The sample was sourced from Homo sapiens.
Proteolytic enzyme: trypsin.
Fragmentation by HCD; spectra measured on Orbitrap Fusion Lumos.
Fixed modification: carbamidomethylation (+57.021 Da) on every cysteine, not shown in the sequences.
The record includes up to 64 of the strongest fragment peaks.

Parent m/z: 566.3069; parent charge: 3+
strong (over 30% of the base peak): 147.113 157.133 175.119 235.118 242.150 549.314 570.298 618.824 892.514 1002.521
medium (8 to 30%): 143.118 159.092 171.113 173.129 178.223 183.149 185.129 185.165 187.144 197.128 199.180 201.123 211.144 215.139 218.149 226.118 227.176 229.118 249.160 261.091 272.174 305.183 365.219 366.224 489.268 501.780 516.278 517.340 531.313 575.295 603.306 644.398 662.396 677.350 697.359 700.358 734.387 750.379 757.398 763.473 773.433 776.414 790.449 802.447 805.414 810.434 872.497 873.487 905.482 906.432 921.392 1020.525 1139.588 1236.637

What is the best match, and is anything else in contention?
AILYPHEAPSWTLAK
Est. probability: 0.99
Competing matches: nothing close

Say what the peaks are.
mz,ion
147.11,y(1)
218.15,y(2)
802.45,y(7)
873.49,y(8)
1002.52,y(9)
1139.59,y(10)
570.30,y(10)(2+)
1236.64,y(11)
618.82,y(11)(2+)
700.36,y(12)(2+)
185.13,b(2)
201.12,y(2)-NH3
157.13,a(2)
159.09,Imm-W

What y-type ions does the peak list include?
y1, y2, y7, y8, y9, y10, y11 and y12.

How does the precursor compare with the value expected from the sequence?
Referenced to the computed m/z of 566.3068, the error is +0.3 ppm.

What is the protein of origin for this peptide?
Transient receptor potential cation channel subfamily M member 7 (TRPM7, Q96QT4), residues 1020 to 1034.